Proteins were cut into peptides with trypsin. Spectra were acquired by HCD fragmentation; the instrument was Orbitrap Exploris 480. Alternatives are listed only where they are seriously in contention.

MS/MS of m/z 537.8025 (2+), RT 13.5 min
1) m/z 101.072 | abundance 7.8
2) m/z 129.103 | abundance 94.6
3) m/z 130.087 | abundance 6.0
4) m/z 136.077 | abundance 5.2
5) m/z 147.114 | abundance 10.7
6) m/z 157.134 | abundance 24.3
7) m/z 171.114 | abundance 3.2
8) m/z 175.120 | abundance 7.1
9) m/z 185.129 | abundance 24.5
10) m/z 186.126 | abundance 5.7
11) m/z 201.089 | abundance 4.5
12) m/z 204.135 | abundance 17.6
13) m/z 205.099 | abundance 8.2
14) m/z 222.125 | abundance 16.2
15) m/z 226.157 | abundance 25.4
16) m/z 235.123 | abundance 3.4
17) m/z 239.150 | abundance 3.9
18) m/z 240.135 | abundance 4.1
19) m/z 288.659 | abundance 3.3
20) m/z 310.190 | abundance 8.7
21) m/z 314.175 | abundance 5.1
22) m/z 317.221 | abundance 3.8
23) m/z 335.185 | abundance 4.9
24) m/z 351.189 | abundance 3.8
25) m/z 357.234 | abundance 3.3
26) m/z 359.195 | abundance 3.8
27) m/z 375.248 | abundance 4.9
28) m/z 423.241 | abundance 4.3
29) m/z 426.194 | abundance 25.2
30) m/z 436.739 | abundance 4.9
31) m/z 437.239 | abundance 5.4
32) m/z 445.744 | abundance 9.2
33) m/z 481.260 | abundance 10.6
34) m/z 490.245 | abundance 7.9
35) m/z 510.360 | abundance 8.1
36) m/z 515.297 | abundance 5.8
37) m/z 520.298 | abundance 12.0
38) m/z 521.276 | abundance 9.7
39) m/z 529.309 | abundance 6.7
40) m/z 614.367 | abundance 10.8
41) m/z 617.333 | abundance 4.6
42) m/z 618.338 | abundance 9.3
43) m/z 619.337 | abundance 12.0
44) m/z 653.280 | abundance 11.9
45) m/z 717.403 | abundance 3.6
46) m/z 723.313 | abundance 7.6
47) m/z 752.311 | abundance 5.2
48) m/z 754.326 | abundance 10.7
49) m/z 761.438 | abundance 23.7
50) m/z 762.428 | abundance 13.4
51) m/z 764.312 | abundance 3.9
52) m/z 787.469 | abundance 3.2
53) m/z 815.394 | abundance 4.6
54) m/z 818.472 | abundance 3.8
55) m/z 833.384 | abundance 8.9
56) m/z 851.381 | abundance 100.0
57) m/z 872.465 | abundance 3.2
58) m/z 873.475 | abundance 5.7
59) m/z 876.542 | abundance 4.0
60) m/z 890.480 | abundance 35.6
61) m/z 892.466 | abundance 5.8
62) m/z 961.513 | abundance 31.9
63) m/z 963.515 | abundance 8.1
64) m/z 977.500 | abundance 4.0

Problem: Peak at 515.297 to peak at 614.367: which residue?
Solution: Delta = 99.070; match: valine (V) (residue mass 99.068).

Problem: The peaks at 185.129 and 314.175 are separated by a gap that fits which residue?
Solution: The gap amounts to 129.046; the matching residue is glutamate (E) at residue mass 129.043.

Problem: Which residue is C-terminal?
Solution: Lysine, written K.

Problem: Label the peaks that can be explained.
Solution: 129.103: y1-H2O; 130.087: y1-NH3; 147.114: y1; 157.134: a2; 185.129: b2; 314.175: b3; 359.195: y3; 436.739: y7-H2O++; 437.239: y7-H2O++ isotope; 445.744: y7++; 481.260: y8++; 515.297: y4; 614.367: y5; 761.438: y6; 872.465: y7-H2O; 890.480: y7; 961.513: y8

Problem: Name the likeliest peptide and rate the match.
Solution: IAEFVRPDK
Assignment confidence: 99%

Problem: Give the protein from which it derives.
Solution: Uncharacterized protein (C3Y92_18470, A0A4P6HQW7, Solidesulfovibrio carbinolicus), residues 44 to 52.

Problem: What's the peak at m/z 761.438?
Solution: The peak at m/z 761.438 is assigned to y6, which represents the last 6 residues (FVRPDK), charge 1+.

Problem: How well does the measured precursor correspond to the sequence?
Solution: The expected m/z is 537.8007, making the error +3.3 ppm.